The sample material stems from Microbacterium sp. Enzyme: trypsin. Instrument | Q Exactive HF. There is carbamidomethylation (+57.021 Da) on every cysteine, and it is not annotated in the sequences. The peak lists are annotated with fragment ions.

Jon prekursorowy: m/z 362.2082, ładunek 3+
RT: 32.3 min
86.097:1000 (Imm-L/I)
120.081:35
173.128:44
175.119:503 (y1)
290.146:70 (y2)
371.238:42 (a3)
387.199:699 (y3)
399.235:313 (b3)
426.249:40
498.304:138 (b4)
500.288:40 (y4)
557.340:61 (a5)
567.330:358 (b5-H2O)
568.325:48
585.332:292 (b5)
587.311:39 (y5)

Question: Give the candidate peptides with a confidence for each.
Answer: RLEVSLPDR
ID confidence: 0.99

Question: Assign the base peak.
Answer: The ion Imm-L/I gives the peak at m/z 86.097; it corresponds to the immonium ion of leucine or isoleucine.

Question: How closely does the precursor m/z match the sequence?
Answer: The computed m/z is 362.2085; the error is therefore -0.8 ppm.

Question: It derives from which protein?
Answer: biotin carboxylase (DC432_00350, A0A2T7WZ94, Microbacterium testaceum), residues 480 to 488 (other genes whose proteins hold it: 4).